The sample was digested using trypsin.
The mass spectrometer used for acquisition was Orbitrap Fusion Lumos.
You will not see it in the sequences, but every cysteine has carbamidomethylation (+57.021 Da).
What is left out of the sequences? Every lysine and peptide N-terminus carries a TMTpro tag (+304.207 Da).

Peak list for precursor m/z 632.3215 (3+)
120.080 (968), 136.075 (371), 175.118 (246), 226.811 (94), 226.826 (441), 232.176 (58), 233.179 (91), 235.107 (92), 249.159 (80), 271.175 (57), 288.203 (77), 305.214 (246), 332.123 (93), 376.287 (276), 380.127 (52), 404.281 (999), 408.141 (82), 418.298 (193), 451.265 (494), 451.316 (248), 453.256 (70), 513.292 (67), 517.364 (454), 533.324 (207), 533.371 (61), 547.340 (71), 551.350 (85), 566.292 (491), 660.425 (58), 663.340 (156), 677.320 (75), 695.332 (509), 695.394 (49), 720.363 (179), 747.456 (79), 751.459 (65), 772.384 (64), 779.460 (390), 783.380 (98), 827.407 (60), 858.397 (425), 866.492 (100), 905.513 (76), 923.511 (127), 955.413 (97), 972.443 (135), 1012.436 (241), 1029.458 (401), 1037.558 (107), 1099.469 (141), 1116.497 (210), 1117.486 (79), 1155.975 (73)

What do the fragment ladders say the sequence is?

The precursor ion (m/z 632.3215, charge 3+) has a neutral mass of 1893.943 Da.

The y series is read from the C-terminus and starts from water plus a proton (19.018):
y1 175.118: +156.100 = R
y2 288.203: +113.085 = L/I
y3 451.265: +163.062 = Y
y4 566.292: +115.027 = D
y5 695.332: +129.040 = E
y6 858.397: +163.065 = Y
y7 972.443: +114.046 = N
y8 1029.458: +57.015 = G
y9 1116.497: +87.039 = S
Spacing between the final y ion and MH+: 778.45 = a stretch of undetermined residues

b series (read from the N-terminus; start 1.007, a proton):
b1 404.281: +403.274 = V with the terminal +304.21
b2 517.364: +113.083 = L/I
b4 779.460: +262.096 = tentatively D + F, or M + M, order unknown
b5 866.492: +87.032 = S
b6 923.511: +57.019 = G
b7 1037.558: +114.047 = N

Putting the steps together: VL{262.096}SGNYEDYLR. This is not a full sequence. L stands for leucine or isoleucine, which have the same mass.

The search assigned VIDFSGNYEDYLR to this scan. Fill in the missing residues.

DF accounts for the 262.096 gap (calc. 262.095).
Its calculated mass is 1893.943 Da, and the precursor gives 1893.943.

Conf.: 99%
Annotation:
120.080 imm. F
136.075 imm. Y
175.118 y1
235.107 int(FS)
271.175 y2-NH3
288.203 y2
305.214 whole tag
376.287 a1
404.281 b1
408.141 int(YED)
451.265 y3
517.364 b2
566.292 y4
677.320 y5-H2O
695.332 y5
779.460 b4
858.397 y6
866.492 b5
905.513 b6-H2O
923.511 b6
955.413 y7-NH3
972.443 y7
1012.436 y8-NH3
1029.458 y8
1037.558 b7
1099.469 y9-NH3
1116.497 y9